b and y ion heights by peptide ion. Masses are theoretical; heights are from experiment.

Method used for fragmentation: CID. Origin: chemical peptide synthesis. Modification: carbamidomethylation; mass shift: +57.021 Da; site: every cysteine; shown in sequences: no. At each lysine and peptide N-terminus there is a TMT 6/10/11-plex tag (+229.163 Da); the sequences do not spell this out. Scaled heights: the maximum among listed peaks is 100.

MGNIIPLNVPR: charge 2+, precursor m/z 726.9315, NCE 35
```
peak 272.172 8 = y2
peak 361.211 14 = b1
peak 371.240 3 = y3
peak 418.232 7 = b2
peak 485.283 3 = y4
peak 532.275 36 = b3
peak 598.367 2 = y5
peak 645.359 60 = b4
peak 695.420 88 = y6
peak 758.443 100 = b5
peak 808.504 38 = y7
peak 855.496 1 = b6
peak 921.588 15 = y8
peak 968.580 8 = b7
peak 1035.631 11 = y9
peak 1082.623 17 = b8
peak 1092.652 43 = y10
peak 1181.691 19 = b9
peak 1278.744 4 = b10
```

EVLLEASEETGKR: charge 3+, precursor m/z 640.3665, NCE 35
```
peak 266.692 3 = y2^2
peak 295.203 4 = y3^2
peak 345.727 51 = y4^2
peak 359.213 21 = b1
peak 410.248 49 = y5^2
peak 458.281 18 = b2
peak 474.769 4 = y6^2
peak 518.285 10 = y7^2
peak 532.377 3 = y2
peak 553.804 100 = y8^2
peak 571.365 31 = b3
peak 589.398 6 = y3
peak 618.325 27 = y9^2
peak 674.867 29 = y10^2
peak 684.449 27 = b4
peak 690.446 6 = y4
peak 731.409 21 = y11^2
peak 780.943 33 = y12^2
peak 813.492 52 = b5
peak 819.489 4 = y5
peak 872.990 35 = b12^2
peak 884.529 21 = b6
peak 948.531 2 = y6
peak 971.561 8 = b7
peak 1035.563 2 = y7
peak 1100.604 16 = b8
peak 1106.600 6 = y8
peak 1229.646 14 = b9
peak 1235.643 2 = y9
```

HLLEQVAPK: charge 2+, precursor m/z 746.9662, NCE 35
```
peak 367.229 24 = b1
peak 376.276 19 = y1
peak 425.753 1 = b5^2
peak 473.328 100 = y2
peak 475.287 2 = b6^2
peak 480.313 27 = b2
peak 544.366 39 = y3
peak 593.397 25 = b3
peak 643.434 15 = y4
peak 722.440 33 = b4
peak 771.493 16 = y5
peak 850.498 32 = b5
peak 900.535 25 = y6
peak 949.567 45 = b6
peak 1013.619 30 = y7
peak 1020.604 72 = b7
peak 1117.657 1 = b8
peak 1126.703 21 = y8
```

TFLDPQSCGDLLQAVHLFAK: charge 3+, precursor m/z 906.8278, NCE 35
```
peak 331.218 3 = b1
peak 354.236 2 = y4^2
peak 376.276 23 = y1
peak 422.766 12 = y5^2
peak 447.313 16 = y2
peak 472.300 9 = y6^2
peak 478.286 3 = b2
peak 507.819 2 = y7^2
peak 571.848 8 = y8^2
peak 591.370 12 = b3
peak 594.381 51 = y3
peak 628.390 14 = y9^2
peak 684.932 13 = y10^2
peak 706.397 100 = b4
peak 707.465 67 = y4
peak 742.445 10 = y11^2
peak 803.450 5 = b5
peak 844.524 51 = y5
peak 850.971 14 = y13^2
peak 894.487 12 = y14^2
peak 931.509 13 = b6
peak 943.593 18 = y6
peak 958.517 3 = y15^2
peak 1006.509 80 = b16^2
peak 1007.043 98 = y16^2
peak 1014.630 13 = y7
peak 1018.541 7 = b7
peak 1063.051 34 = b17^2
peak 1064.557 7 = y17^2
peak 1121.099 5 = y18^2
peak 1136.585 19 = b18^2
peak 1142.688 9 = y8
peak 1172.104 16 = b19^2
peak 1178.571 4 = b8
peak 1194.633 4 = y19^2
peak 1235.593 5 = b9
peak 1255.772 6 = y9
peak 1350.620 14 = b10
peak 1368.856 4 = y10
peak 1463.704 7 = b11
peak 1540.905 2 = y12
peak 1576.788 7 = b12
peak 1704.846 1 = b13
peak 1775.884 2 = b14
peak 1874.952 6 = b15
```

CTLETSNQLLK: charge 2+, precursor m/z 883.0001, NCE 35
```
peak 376.276 77 = y1
peak 390.201 31 = b1
peak 489.360 53 = y2
peak 491.249 33 = b2
peak 602.444 38 = y3
peak 604.333 38 = b3
peak 730.502 21 = y4
peak 733.375 100 = b4
peak 834.423 40 = b5
peak 844.545 28 = y5
peak 921.455 19 = b6
peak 931.577 48 = y6
peak 1032.625 91 = y7
peak 1035.498 23 = b7
peak 1161.668 59 = y8
peak 1163.556 46 = b8
peak 1274.752 32 = y9
peak 1276.641 58 = b9
peak 1375.799 44 = y10
peak 1389.724 69 = b10
```

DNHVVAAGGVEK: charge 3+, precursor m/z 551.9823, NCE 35
```
peak 298.653 12 = b3^2
peak 302.697 2 = y3^2
peak 331.208 1 = y4^2
peak 345.197 4 = b1
peak 348.187 33 = b4^2
peak 359.718 1 = y5^2
peak 376.276 43 = y1
peak 395.237 2 = y6^2
peak 397.722 40 = b5^2
peak 430.756 4 = y7^2
peak 433.240 78 = b6^2
peak 459.240 3 = b2
peak 468.759 84 = b7^2
peak 480.290 6 = y8^2
peak 497.269 74 = b8^2
peak 505.318 95 = y2
peak 525.780 100 = b9^2
peak 529.824 9 = y9^2
peak 575.314 88 = b10^2
peak 596.299 10 = b3
peak 604.387 20 = y3
peak 639.836 66 = b11^2
peak 655.375 2 = y11^2
peak 661.408 47 = y4
peak 695.367 8 = b4
peak 718.430 52 = y5
peak 789.467 18 = y6
peak 794.436 3 = b5
peak 860.504 18 = y7
peak 865.473 2 = b6
peak 936.510 1 = b7
peak 959.572 8 = y8
peak 993.531 1 = b8
```

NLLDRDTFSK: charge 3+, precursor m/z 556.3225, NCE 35
```
peak 188.642 1 = y1^2
peak 344.213 9 = b1
peak 376.276 14 = y1
peak 421.258 16 = b5^2
peak 457.297 13 = b2
peak 463.308 37 = y2
peak 478.772 29 = b6^2
peak 491.780 100 = y6^2
peak 529.296 5 = b7^2
peak 549.293 2 = y7^2
peak 570.381 13 = b3
peak 602.830 2 = b8^2
peak 605.835 7 = y8^2
peak 610.376 21 = y3
peak 646.346 6 = b9^2
peak 662.377 14 = y9^2
peak 685.408 53 = b4
peak 711.424 29 = y4
peak 826.451 13 = y5
peak 956.536 3 = b6
```

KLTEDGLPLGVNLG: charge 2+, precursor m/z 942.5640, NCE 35
```
peak 587.428 4 = b1
peak 608.371 23 = b7^2
peak 656.897 10 = b8^2
peak 669.393 41 = y7
peak 700.512 3 = b2
peak 713.440 21 = b9^2
peak 741.950 38 = b10^2
peak 782.477 4 = y8
peak 791.484 58 = b11^2
peak 801.560 3 = b3
peak 839.499 11 = y9
peak 848.506 95 = b12^2
peak 905.048 49 = b13^2
peak 930.602 3 = b4
peak 1045.629 48 = b5
peak 1102.651 8 = b6
peak 1215.735 100 = b7
peak 1425.872 8 = b9
peak 1482.893 3 = b10
peak 1581.962 5 = b11
```

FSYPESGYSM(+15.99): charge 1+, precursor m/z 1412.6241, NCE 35
```
peak 464.271 14 = b2
peak 560.202 3 = y5
peak 627.334 68 = b3
peak 724.387 3 = b4
peak 786.297 50 = y7
peak 853.429 60 = b5
peak 940.461 33 = b6
peak 949.361 12 = y8
peak 997.483 31 = b7
peak 1036.393 8 = y9
peak 1160.546 100 = b8
peak 1247.578 76 = b9
```

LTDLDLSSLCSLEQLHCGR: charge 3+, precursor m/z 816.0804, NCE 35
```
peak 232.140 1 = y2
peak 385.690 1 = y6^2
peak 672.413 18 = b4
peak 730.343 2 = y12^2
peak 773.859 11 = y13^2
peak 787.440 100 = b5
peak 830.401 2 = y14^2
peak 887.914 4 = y15^2
peak 899.415 56 = y7
peak 900.524 57 = b6
peak 944.456 15 = y16^2
peak 987.556 28 = b7
peak 1001.970 2 = y17^2
peak 1012.499 18 = y8
peak 1028.035 21 = b16^2
peak 1052.494 3 = y18^2
peak 1074.588 21 = b8
peak 1099.531 45 = y9
peak 1108.050 24 = b17^2
peak 1136.561 12 = b18^2
peak 1187.672 21 = b9
peak 1259.562 33 = y10
peak 1347.703 11 = b10
peak 1372.646 5 = y11
peak 1434.735 5 = b11
peak 1459.678 3 = y12
peak 1546.710 2 = y13
peak 1547.819 5 = b12
peak 1676.861 6 = b13
peak 1804.920 2 = b14
peak 1918.004 4 = b15
```